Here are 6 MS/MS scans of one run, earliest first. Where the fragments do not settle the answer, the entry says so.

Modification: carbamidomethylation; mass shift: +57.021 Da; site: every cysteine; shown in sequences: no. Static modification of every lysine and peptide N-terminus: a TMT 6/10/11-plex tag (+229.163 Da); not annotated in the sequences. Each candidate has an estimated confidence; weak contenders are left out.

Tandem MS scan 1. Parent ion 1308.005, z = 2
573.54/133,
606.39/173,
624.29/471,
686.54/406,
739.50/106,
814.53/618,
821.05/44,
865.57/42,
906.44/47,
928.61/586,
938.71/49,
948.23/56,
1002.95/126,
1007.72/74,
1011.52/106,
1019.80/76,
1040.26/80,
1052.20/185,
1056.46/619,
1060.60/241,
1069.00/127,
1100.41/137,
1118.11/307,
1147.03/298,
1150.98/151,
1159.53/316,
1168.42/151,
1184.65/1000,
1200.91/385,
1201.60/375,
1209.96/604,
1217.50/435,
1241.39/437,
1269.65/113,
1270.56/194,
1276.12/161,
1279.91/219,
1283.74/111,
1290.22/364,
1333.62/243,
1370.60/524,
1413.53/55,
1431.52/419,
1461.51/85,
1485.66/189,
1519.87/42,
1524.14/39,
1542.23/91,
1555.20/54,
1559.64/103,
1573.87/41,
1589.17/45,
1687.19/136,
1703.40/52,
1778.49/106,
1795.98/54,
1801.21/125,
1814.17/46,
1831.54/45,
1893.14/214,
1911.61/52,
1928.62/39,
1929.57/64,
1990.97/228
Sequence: QSQIQNQQGEDS(ph)GS(ph)DPEDTY
Confidence: 98%
Chemical formula: C96[13C]4H154N27[15N]O50P2
Fragment matches:
573.54/133 "b3",
606.39/173 "y5-H2O",
624.29/471 "y5",
686.54/406 "b4",
739.50/106 "y6",
814.53/618 "b5",
821.05/44 "none",
865.57/42 "y8-H3PO4",
906.44/47 "y7",
928.61/586 "b6",
938.71/49 "none",
948.23/56 "none",
1002.95/126 "none",
1007.72/74 "none",
1011.52/106 "none",
1019.80/76 "none",
1040.26/80 "none",
1052.20/185 "none",
1056.46/619 "b7",
1060.60/241 "none",
1069.00/127 "none",
1100.41/137 "none",
1118.11/307 "none",
1147.03/298 "none",
1150.98/151 "none",
1159.53/316 "none",
1168.42/151 "none",
1184.65/1000 "b8",
1200.91/385 "none",
1201.60/375 "none",
1209.96/604 "none",
1217.50/435 "none",
1241.39/437 "b9",
1269.65/113 "none",
1270.56/194 "none",
1276.12/161 "none",
1279.91/219 "none",
1283.74/111 "none",
1290.22/364 "none",
1333.62/243 "y12-H3PO4",
1370.60/524 "b10",
1413.53/55 "y12-H2O",
1431.52/419 "y12",
1461.51/85 "y13-H3PO4",
1485.66/189 "b11",
1519.87/42 "none",
1524.14/39 "none",
1542.23/91 "none",
1555.20/54 "none",
1559.64/103 "y13",
1573.87/41 "none",
1589.17/45 "none",
1687.19/136 "none",
1703.40/52 "y15-H3PO4",
1778.49/106 "none",
1795.98/54 "none",
1801.21/125 "none",
1814.17/46 "none",
1831.54/45 "y16-H3PO4",
1893.14/214 "none",
1911.61/52 "y16-H2O",
1928.62/39 "none",
1929.57/64 "y16",
1990.97/228 "b16-H3PO4"

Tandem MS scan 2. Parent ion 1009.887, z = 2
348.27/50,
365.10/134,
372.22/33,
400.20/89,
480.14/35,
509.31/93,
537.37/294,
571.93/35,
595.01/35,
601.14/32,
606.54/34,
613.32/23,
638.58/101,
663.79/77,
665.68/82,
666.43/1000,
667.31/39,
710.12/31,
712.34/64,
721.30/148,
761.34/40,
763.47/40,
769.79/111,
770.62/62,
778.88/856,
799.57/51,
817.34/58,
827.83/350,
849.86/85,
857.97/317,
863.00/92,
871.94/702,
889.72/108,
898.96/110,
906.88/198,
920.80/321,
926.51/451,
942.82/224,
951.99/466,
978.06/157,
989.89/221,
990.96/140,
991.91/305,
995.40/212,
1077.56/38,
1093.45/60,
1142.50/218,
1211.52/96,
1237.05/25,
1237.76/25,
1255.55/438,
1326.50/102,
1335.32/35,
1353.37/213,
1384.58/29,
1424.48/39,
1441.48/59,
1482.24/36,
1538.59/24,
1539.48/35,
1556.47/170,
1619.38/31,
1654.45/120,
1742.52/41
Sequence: GLHEPYSES(ph)DDDWC
Confidence: 60%
Lower-ranked matches: GLHEPYS(ph)ESDDDWC 35%
The doubt is over which residue is modified.
Fragment matches for the first candidate:
348.27/50 "none",
365.10/134 "y2",
372.22/33 "a2",
400.20/89 "b2",
480.14/35 "y3",
509.31/93 "a3",
537.37/294 "b3",
571.93/35 "b8++",
595.01/35 "y4",
601.14/32 "none",
606.54/34 "b9-H3PO4++",
613.32/23 "none",
638.58/101 "none",
663.79/77 "b10-H3PO4++",
665.68/82 "none",
666.43/1000 "b4",
667.31/39 "b4 13C",
710.12/31 "y5",
712.34/64 "none",
721.30/148 "b11-H3PO4++",
761.34/40 "none",
763.47/40 "b5",
769.79/111 "none",
770.62/62 "none",
778.88/856 "b12-H3PO4++",
799.57/51 "none",
817.34/58 "none",
827.83/350 "b12++",
849.86/85 "none",
857.97/317 "y13-H2O++",
863.00/92 "none",
871.94/702 "b13-H3PO4++",
889.72/108 "none",
898.96/110 "none",
906.88/198 "none",
920.80/321 "b13++",
926.51/451 "b6",
942.82/224 "none",
951.99/466 "none",
978.06/157 "none",
989.89/221 "none",
990.96/140 "none",
991.91/305 "none",
995.40/212 "b7-H2O or y8-H3PO4",
1077.56/38 "none",
1093.45/60 "none",
1142.50/218 "b8",
1211.52/96 "b9-H3PO4",
1237.05/25 "none",
1237.76/25 "none",
1255.55/438 "y10-H3PO4",
1326.50/102 "b10-H3PO4",
1335.32/35 "y10-H2O",
1353.37/213 "y10",
1384.58/29 "y11-H3PO4",
1424.48/39 "b10",
1441.48/59 "b11-H3PO4",
1482.24/36 "none",
1538.59/24 "none",
1539.48/35 "b11",
1556.47/170 "none",
1619.38/31 "y12",
1654.45/120 "none",
1742.52/41 "none"

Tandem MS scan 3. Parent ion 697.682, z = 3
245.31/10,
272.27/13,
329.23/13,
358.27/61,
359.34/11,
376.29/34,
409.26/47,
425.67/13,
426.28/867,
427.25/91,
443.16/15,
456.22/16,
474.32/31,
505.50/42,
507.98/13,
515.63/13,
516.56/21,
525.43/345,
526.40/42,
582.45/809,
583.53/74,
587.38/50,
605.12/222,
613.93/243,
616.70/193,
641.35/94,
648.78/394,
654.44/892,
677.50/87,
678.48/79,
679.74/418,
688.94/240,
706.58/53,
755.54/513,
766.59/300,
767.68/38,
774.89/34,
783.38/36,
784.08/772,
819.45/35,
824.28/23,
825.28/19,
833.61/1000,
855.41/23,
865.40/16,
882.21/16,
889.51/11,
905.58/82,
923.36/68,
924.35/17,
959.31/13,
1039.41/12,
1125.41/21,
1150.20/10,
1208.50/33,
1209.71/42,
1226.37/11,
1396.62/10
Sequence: QPS(ph)DSVSDTVALGVPGPR
Confidence: 55%
Lower-ranked matches: QPSDS(ph)VSDTVALGVPGPR 40%
The doubt is over which residue is modified.
Fragment matches for the first candidate:
245.31/10 "none",
272.27/13 "y2",
329.23/13 "y3",
358.27/61 "b1",
359.34/11 "b1 13C",
376.29/34 "none",
409.26/47 "y4-NH3",
425.67/13 "none",
426.28/867 "y4",
427.25/91 "y4 13C",
443.16/15 "none",
456.22/16 "none",
474.32/31 "none",
505.50/42 "none",
507.98/13 "none",
515.63/13 "none",
516.56/21 "none",
525.43/345 "y5",
526.40/42 "y5 13C",
582.45/809 "y6",
583.53/74 "y6 13C",
587.38/50 "none",
605.12/222 "none",
613.93/243 "b9++",
616.70/193 "none",
641.35/94 "none",
648.78/394 "none",
654.44/892 "b10-H2O++",
677.50/87 "y7-H2O",
678.48/79 "none",
679.74/418 "none",
688.94/240 "none",
706.58/53 "b12-H3PO4++",
755.54/513 "b12++",
766.59/300 "y8",
767.68/38 "y8 13C",
774.89/34 "b13-H2O++",
783.38/36 "none",
784.08/772 "b13++",
819.45/35 "none",
824.28/23 "none",
825.28/19 "none",
833.61/1000 "b14++",
855.41/23 "none",
865.40/16 "none",
882.21/16 "none",
889.51/11 "none",
905.58/82 "b6-H2O",
923.36/68 "b6",
924.35/17 "b6 13C",
959.31/13 "none",
1039.41/12 "none",
1125.41/21 "b8",
1150.20/10 "none",
1208.50/33 "b9-H2O",
1209.71/42 "none",
1226.37/11 "none",
1396.62/10 "none"

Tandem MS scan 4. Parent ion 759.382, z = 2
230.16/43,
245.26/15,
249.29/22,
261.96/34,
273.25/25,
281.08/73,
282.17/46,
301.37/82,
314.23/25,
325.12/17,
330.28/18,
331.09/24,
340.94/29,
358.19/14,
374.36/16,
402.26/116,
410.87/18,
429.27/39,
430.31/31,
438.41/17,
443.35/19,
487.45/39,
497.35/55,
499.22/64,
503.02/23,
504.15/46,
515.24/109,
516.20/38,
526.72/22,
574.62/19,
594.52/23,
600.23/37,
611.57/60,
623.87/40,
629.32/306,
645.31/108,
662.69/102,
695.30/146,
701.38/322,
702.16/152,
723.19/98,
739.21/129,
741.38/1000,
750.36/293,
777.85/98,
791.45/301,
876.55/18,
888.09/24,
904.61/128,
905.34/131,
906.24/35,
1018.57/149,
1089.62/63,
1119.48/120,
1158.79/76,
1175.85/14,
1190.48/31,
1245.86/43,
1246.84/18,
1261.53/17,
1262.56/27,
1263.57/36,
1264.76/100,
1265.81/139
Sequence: ATIFEINAS(ph)SR
Confidence: 80%
Lower-ranked matches: ATIFEINASS(ph)R 20%
The doubt is over which residue is modified.
Fragment matches for the first candidate:
230.16/43 "none",
245.26/15 "none",
249.29/22 "none",
261.96/34 "none",
273.25/25 "a1",
281.08/73 "none",
282.17/46 "none",
301.37/82 "b1",
314.23/25 "none",
325.12/17 "none",
330.28/18 "none",
331.09/24 "y3-H3PO4",
340.94/29 "none",
358.19/14 "none",
374.36/16 "none",
402.26/116 "b2 or y4-H3PO4",
410.87/18 "none",
429.27/39 "y3",
430.31/31 "none",
438.41/17 "none",
443.35/19 "none",
487.45/39 "a3",
497.35/55 "b3-H2O",
499.22/64 "none",
503.02/23 "none",
504.15/46 "none",
515.24/109 "b3",
516.20/38 "none",
526.72/22 "none",
574.62/19 "none",
594.52/23 "none",
600.23/37 "y10-H2O++",
611.57/60 "none",
623.87/40 "none",
629.32/306 "y6-H3PO4",
645.31/108 "none",
662.69/102 "none",
695.30/146 "none",
701.38/322 "none",
702.16/152 "none",
723.19/98 "none",
739.21/129 "none",
741.38/1000 "none",
750.36/293 "prec-H2O++",
777.85/98 "none",
791.45/301 "b5",
876.55/18 "none",
888.09/24 "none",
904.61/128 "b6",
905.34/131 "y8-H3PO4",
906.24/35 "y8-H3PO4 13C",
1018.57/149 "b7 or y9-H3PO4",
1089.62/63 "b8",
1119.48/120 "y10-H3PO4",
1158.79/76 "b9-H3PO4",
1175.85/14 "none",
1190.48/31 "none",
1245.86/43 "b10-H3PO4",
1246.84/18 "b10-H3PO4 13C",
1261.53/17 "none",
1262.56/27 "none",
1263.57/36 "none",
1264.76/100 "none",
1265.81/139 "none"

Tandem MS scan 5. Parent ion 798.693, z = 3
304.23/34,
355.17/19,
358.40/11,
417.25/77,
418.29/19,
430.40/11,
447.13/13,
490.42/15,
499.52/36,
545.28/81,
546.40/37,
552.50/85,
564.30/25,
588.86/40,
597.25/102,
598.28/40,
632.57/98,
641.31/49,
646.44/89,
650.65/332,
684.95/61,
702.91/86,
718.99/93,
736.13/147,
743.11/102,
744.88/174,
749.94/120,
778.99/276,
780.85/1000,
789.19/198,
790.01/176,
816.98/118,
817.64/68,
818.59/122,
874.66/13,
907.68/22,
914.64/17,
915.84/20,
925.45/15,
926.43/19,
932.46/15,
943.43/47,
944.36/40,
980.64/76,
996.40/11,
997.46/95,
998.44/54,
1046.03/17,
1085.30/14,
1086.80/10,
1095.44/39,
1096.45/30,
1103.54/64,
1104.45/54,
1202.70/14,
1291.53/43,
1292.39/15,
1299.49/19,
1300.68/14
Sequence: TVDSQGPT(ph)PVCT(ph)PTFLER
Confidence: 90%
Lower-ranked matches: TVDSQGPT(ph)PVCTPT(ph)FLER 5%
The doubt is over which residue is modified.
Chemical formula: C94[13C]4H159N24[15N]O38P2S
Fragment matches for the first candidate:
304.23/34 "y2",
355.17/19 "none",
358.40/11 "none",
417.25/77 "y3",
418.29/19 "y3 13C",
430.40/11 "none",
447.13/13 "none",
490.42/15 "none",
499.52/36 "none",
545.28/81 "b3",
546.40/37 "none",
552.50/85 "y8++",
564.30/25 "y4",
588.86/40 "none",
597.25/102 "b9++ or b10-H3PO4++",
598.28/40 "none",
632.57/98 "b4",
641.31/49 "y10-H2O++",
646.44/89 "b10++",
650.65/332 "y10++",
684.95/61 "none",
702.91/86 "none",
718.99/93 "none",
736.13/147 "none",
743.11/102 "none",
744.88/174 "none",
749.94/120 "none",
778.99/276 "none",
780.85/1000 "none",
789.19/198 "y12++",
790.01/176 "none",
816.98/118 "b12++",
817.64/68 "none",
818.59/122 "none",
874.66/13 "none",
907.68/22 "none",
914.64/17 "none",
915.84/20 "b14++",
925.45/15 "none",
926.43/19 "none",
932.46/15 "none",
943.43/47 "y7",
944.36/40 "none",
980.64/76 "b15-H2O++",
996.40/11 "none",
997.46/95 "b8-H3PO4 or b16-H3PO4++",
998.44/54 "none",
1046.03/17 "none",
1085.30/14 "none",
1086.80/10 "none",
1095.44/39 "b8",
1096.45/30 "b8 13C",
1103.54/64 "y8",
1104.45/54 "none",
1202.70/14 "none",
1291.53/43 "b10",
1292.39/15 "b10 13C",
1299.49/19 "none",
1300.68/14 "none"

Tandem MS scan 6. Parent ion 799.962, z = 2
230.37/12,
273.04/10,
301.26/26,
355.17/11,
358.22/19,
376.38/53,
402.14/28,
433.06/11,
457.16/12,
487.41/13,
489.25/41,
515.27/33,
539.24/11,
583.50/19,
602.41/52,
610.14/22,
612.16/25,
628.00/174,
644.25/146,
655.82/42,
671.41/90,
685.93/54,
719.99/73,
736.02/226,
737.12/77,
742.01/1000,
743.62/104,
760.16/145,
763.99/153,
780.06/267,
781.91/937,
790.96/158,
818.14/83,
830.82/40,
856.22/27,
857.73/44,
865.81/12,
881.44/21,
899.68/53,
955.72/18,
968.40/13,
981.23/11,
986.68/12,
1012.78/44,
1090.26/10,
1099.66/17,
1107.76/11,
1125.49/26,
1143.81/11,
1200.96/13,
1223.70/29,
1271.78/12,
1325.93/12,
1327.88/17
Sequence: ATLEVSS(ph)IIK
Confidence: 90%
Lower-ranked matches: ATLEVS(ph)SIIK 5%
The doubt is over which residue is modified.
Chemical formula: C63[13C]8H126N13[15N]2O23P
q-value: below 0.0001
Fragment matches for the first candidate:
230.37/12 "none",
273.04/10 "none",
301.26/26 "b1",
355.17/11 "none",
358.22/19 "none",
376.38/53 "y1",
402.14/28 "b2",
433.06/11 "none",
457.16/12 "none",
487.41/13 "none",
489.25/41 "y2",
515.27/33 "b3",
539.24/11 "none",
583.50/19 "none",
602.41/52 "y3",
610.14/22 "none",
612.16/25 "none",
628.00/174 "none",
644.25/146 "b4",
655.82/42 "none",
671.41/90 "y4-H3PO4",
685.93/54 "none",
719.99/73 "none",
736.02/226 "none",
737.12/77 "none",
742.01/1000 "none",
743.62/104 "b5",
760.16/145 "none",
763.99/153 "none",
780.06/267 "none",
781.91/937 "none",
790.96/158 "prec-H2O++",
818.14/83 "none",
830.82/40 "none",
856.22/27 "none",
857.73/44 "y6-H3PO4",
865.81/12 "none",
881.44/21 "none",
899.68/53 "b7-H3PO4",
955.72/18 "none",
968.40/13 "none",
981.23/11 "none",
986.68/12 "y7-H3PO4",
1012.78/44 "b8-H3PO4",
1090.26/10 "none",
1099.66/17 "y8-H3PO4",
1107.76/11 "none",
1125.49/26 "b9-H3PO4",
1143.81/11 "none",
1200.96/13 "none",
1223.70/29 "b9",
1271.78/12 "none",
1325.93/12 "none",
1327.88/17 "none"

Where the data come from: Organism: Homo sapiens. Experimental condition: strain: ALL-5 primary acute lymphoblastic leukemia cells; material: cells (G1 phase, elutriated); health: acute lymphoblastic leukemia; medium: Iscove's Modified Dulbecco's Medium with supplements; extract: phosphopeptide enriched (TiO2 and Fe-NTA). Protease used: trypsin. Recorded on Orbitrap Fusion Lumos. Expect fragment mass errors of up to 0.5 m/z.